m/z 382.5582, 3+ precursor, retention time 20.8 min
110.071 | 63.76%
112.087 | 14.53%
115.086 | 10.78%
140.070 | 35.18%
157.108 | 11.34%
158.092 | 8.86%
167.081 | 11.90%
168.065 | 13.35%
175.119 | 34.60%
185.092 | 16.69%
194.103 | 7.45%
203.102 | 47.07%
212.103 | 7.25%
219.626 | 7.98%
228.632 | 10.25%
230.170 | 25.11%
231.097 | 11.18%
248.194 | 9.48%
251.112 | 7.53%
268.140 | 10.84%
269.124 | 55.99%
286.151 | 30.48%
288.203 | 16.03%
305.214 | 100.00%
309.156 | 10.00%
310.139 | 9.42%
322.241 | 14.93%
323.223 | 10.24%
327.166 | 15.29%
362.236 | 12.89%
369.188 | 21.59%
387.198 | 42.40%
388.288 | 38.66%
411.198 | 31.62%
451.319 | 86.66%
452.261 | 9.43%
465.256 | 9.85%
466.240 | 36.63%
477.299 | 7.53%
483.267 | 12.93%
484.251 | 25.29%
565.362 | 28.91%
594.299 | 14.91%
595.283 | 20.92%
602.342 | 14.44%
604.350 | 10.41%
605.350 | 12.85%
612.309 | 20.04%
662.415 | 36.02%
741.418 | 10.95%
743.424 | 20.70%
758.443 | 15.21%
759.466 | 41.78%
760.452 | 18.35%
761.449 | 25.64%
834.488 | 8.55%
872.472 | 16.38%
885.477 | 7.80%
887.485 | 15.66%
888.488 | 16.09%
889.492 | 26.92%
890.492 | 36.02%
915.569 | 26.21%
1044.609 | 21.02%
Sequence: TERPPNK[TMTpro] (0.99)
PTMs: a TMTpro tag on K7; Molecular formula: C43[13C]7H85N13[15N]2O15; Precursor mass error: +0.2 ppm; Backbone bonds with an ion: 6 of 6; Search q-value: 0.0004; Protein match: Tyrosine-protein kinase BAZ1B (Baz1b, Q9Z277); Protein positions: 244-250; Protein's organism: Mus musculus; Precursor neutral mass: 1144.653 Da
Peak annotations:
110.071 | 63.76% = unassigned
112.087 | 14.53% = immonium R-NH3
115.086 | 10.78% = unassigned
140.070 | 35.18% = unassigned
157.108 | 11.34% = unassigned
158.092 | 8.86% = unassigned
167.081 | 11.90% = unassigned
168.065 | 13.35% = unassigned
175.119 | 34.60% = unassigned
185.092 | 16.69% = unassigned
194.103 | 7.45% = b3(2+)
203.102 | 47.07% = a2
212.103 | 7.25% = unassigned
219.626 | 7.98% = unassigned
228.632 | 10.25% = unassigned
230.170 | 25.11% = unassigned
231.097 | 11.18% = b2
248.194 | 9.48% = unassigned
251.112 | 7.53% = unassigned
268.140 | 10.84% = unassigned
269.124 | 55.99% = unassigned
286.151 | 30.48% = unassigned
288.203 | 16.03% = unassigned
305.214 | 100.00% = intact tag
309.156 | 10.00% = PPN internal
310.139 | 9.42% = unassigned
322.241 | 14.93% = unassigned
323.223 | 10.24% = unassigned
327.166 | 15.29% = unassigned
362.236 | 12.89% = unassigned
369.188 | 21.59% = b3-H2O
387.198 | 42.40% = b3
388.288 | 38.66% = unassigned
411.198 | 31.62% = unassigned
451.319 | 86.66% = y1
452.261 | 9.43% = unassigned
465.256 | 9.85% = RPPN internal
466.240 | 36.63% = b4-H2O
477.299 | 7.53% = unassigned
483.267 | 12.93% = unassigned
484.251 | 25.29% = b4
565.362 | 28.91% = y2
594.299 | 14.91% = unassigned
595.283 | 20.92% = unassigned
602.342 | 14.44% = unassigned
604.350 | 10.41% = unassigned
605.350 | 12.85% = unassigned
612.309 | 20.04% = unassigned
662.415 | 36.02% = y3
741.418 | 10.95% = unassigned
743.424 | 20.70% = unassigned
758.443 | 15.21% = unassigned
759.466 | 41.78% = y4
760.452 | 18.35% = unassigned
761.449 | 25.64% = unassigned
834.488 | 8.55% = unassigned
872.472 | 16.38% = unassigned
885.477 | 7.80% = unassigned
887.485 | 15.66% = unassigned
888.488 | 16.09% = unassigned
889.492 | 26.92% = unassigned
890.492 | 36.02% = unassigned
915.569 | 26.21% = y5
1044.609 | 21.02% = y6

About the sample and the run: The analysed material came from Mus musculus. Experimental condition: material: chondrocytes; extract: total protein (unenriched); fraction: 01. Digest: trypsin. Instrument of acquisition: Orbitrap Fusion Lumos.